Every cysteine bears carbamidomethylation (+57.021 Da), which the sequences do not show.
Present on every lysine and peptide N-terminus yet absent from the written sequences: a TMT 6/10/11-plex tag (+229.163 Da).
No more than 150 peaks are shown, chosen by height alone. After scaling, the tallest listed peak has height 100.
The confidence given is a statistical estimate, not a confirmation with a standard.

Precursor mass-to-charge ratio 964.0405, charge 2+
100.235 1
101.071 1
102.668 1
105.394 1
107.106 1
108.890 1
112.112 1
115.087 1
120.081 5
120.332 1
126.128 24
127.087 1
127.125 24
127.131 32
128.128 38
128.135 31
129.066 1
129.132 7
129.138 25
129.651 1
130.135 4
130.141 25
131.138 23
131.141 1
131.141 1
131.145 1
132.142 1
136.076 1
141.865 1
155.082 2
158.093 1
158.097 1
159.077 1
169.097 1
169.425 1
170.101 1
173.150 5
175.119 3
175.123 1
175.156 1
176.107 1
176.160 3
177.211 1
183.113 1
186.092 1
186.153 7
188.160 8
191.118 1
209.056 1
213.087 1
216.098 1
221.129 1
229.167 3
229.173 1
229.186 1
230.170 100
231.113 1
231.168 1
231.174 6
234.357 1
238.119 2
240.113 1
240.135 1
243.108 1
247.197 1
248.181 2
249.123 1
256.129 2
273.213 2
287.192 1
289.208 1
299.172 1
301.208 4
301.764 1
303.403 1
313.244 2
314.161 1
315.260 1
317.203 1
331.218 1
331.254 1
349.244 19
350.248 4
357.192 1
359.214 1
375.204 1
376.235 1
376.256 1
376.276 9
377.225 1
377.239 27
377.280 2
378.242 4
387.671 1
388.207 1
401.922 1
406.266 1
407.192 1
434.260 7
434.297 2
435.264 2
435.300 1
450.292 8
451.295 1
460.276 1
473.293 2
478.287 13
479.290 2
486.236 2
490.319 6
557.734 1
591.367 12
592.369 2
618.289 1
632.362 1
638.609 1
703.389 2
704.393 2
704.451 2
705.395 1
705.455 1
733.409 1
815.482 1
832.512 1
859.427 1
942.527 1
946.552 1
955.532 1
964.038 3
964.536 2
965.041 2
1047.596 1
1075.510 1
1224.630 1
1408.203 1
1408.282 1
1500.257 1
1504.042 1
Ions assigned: 376.28 y1, 490.32 y2, 591.37 y3, 704.45 y4, 832.51 y5, 946.55 y6, 1047.60 y7, 377.24 b1, 478.29 b2, 632.36 b4, 733.41 b5, 473.29 y2-NH3, 815.48 y5-NH3, 460.28 b2-H2O, 349.24 a1, 450.29 a2, 955.53 prec-NH3^2, 964.04 prec^2, 238.12 int TPG-H2O, 256.13 int TPG, 407.19 int GTFT, 618.29 int PGTFTN, 101.07 imm Q, 120.08 imm F, 230.17 cleaved tag, 126.13 tag reporter, 127.13 tag reporter, 127.13 tag reporter, 128.13 tag reporter, 128.14 tag reporter, 129.13 tag reporter, 129.14 tag reporter, 130.14 tag reporter, 130.14 tag reporter, 131.14 tag reporter, 131.14 tag reporter, 131.14 tag reporter, 131.15 tag reporter, 231.17 cleaved tag isotope, 350.25 a1 isotope, 377.28 y1 isotope, 378.24 b1 isotope, 451.30 a2 isotope, 479.29 b2 isotope, 592.37 y3 isotope, 705.46 y4 isotope, 964.54 prec^2 isotope, 965.04 prec^2 2nd isotope
Best match: FTPGTFTNQITNK (confidence 99%)
Modified residues: only the fixed ones | Precursor mass error: +2.5 ppm | Backbone bonds with an ion: 11 of 12 | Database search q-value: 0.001 | Protein match: Small ribosomal subunit protein uS2 (EHUX00137_LOCUS29396, R1E369) | Location: 103-115

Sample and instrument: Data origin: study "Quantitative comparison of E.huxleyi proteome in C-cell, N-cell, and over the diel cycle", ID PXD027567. The sample comes from Emiliania huxleyi. The peptides come from proteins digested with trypsin. The spectra come from Q Exactive HF, and fragmentation was by HCD.